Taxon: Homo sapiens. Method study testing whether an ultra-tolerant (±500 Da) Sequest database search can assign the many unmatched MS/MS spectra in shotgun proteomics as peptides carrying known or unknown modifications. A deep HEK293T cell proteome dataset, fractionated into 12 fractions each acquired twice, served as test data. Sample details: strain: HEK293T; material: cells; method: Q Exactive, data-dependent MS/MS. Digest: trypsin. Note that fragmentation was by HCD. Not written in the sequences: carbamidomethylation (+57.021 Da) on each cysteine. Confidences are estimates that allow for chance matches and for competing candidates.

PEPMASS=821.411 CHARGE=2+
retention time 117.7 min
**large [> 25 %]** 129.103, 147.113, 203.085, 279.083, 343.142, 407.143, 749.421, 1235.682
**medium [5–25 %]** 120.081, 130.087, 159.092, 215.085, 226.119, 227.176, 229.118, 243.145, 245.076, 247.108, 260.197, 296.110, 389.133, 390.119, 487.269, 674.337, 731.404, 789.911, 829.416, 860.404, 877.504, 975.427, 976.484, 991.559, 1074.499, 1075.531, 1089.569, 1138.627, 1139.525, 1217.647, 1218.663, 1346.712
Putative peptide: MM[Oxidation]QPFNKPSGTFIK
Estimated confidence: 50%
Also possible: M[Oxidation]MQPFNKPSGTFIK (prob. 50%)
From protein: DBIRD complex subunit ZNF326 (ZNF326, Q5BKZ1) | Protein positions: 241-254 | Precursor neutral mass: 1640.807 Da
What each peak is (best match): 147.113 = y1; 260.197 = y2; 749.421 = y7; 991.559 = y9; 1138.627 = y10; 1235.682 = y11; 279.083 = b2; 407.143 = b3; 129.103 = y1-H2O; 130.087 = y1-NH3; 731.404 = y7-H2O; 1218.663 = y11-NH3; 1346.712 = y12-NH3; 215.085 = b2-CH4SO; 343.142 = b3-CH4SO; 389.133 = b3-H2O; 390.119 = b3-NH3; 226.119 = internal-QP; 243.145 = internal-NK; 487.269 = internal-PFNK; 120.081 = imm. F
Another precursor seems to contribute: QYDEALNKQDWVDGEPTEAEK [z=3] - 674.337 = y6; 860.404 = y8; 975.427 = y9; 1074.499 = y10